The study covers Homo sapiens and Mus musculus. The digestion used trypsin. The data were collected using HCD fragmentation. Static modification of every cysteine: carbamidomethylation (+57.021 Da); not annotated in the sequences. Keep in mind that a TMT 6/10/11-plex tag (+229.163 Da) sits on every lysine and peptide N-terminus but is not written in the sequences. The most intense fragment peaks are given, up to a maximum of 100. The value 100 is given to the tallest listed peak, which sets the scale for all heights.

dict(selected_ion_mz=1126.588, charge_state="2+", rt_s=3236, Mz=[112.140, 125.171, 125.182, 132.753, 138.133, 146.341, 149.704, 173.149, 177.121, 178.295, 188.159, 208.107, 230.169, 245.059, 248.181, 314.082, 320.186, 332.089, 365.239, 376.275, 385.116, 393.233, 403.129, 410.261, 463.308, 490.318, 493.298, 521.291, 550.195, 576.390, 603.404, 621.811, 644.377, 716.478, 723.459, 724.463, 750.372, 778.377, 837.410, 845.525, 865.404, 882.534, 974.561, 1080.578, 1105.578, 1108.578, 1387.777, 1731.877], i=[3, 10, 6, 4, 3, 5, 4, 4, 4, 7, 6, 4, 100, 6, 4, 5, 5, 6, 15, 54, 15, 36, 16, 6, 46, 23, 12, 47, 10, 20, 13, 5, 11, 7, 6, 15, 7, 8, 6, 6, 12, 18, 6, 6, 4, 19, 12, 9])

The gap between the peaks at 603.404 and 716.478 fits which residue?
Gap: 113.074 | Match: leucine or isoleucine (L/I) | Residue mass: 113.084

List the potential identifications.
YQPCSPSTQEELINK (99%)

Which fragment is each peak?
230.17: whole tag, 365.24: a1, 376.28: y1, 393.23: b1, 490.32: y2, 493.30: a2, 521.29: b2, 603.40: y3, 716.48: y4, 778.38: b4, 837.41: a5, 845.53: y5, 865.40: b5, 974.56: y6, 1387.78: y10, 1731.88: y13

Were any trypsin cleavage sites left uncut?
None were missed.